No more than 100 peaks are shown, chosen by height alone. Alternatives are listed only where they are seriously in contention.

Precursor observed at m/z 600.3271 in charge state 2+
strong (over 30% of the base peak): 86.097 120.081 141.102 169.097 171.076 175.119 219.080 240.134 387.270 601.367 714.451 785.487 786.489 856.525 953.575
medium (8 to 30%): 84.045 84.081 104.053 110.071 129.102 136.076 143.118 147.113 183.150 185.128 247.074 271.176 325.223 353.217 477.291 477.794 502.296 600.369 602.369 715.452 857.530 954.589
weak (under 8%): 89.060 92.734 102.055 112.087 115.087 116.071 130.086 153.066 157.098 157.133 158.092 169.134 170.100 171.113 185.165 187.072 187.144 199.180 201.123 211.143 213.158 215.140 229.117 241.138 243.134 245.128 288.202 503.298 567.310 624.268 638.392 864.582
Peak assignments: 175.119 is y1+, 288.202 is y2+, 387.270 is y3+, 502.296 is y4+, 714.451 is y6+, 785.487 is y7+, 856.525 is y8+, 953.575 is y9+, 477.291 is y9++, 247.074 is b2+, 158.092 is y1-NH3+, 271.176 is y2-NH3+, 219.080 is a2+, 141.102 is int(PA-CO), 157.133 is int(AL-CO), 169.097 is int(PA), 185.128 is int(AL), 185.165 is int(LV-CO), 213.158 is int(LV), 240.134 is int(PAA), 353.217 is int(PAAL), 567.310 is int(PAALVD), 86.097 is Imm-L/I, 104.053 is Imm-M, 112.087 is Imm-R-NH3, 170.100 is int(PA) isotope, 241.138 is int(PAA) isotope, 477.794 is y9++ isotope, 503.298 is y4+ isotope, 715.452 is y6+ isotope, 786.489 is y7+ isotope, 857.530 is y8+ isotope
Proposed peptide: DMPAALVDVLR
Match confidence: 99%
Formula: C52H90N14O16S
Mass error: +1.4 ppm
Explained intensity: 69%
Cleavages seen: 8 of 10
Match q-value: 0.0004
Neutral mass: 1198.640 Da
Residues whose order the peaks leave open: D1-M2, L6-V7

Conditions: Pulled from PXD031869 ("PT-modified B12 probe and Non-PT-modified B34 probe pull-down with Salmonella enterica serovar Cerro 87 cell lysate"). The sample was sourced from Salmonella enterica subsp. enterica serovar Cerro. Recorded for this sample: strain: Cerro 87; material: cell lysate pull-down; medium: LB; treatment: PT-modified DNA probe B12 pull-down. Digestion protease: trypsin. Data acquired on Q Exactive.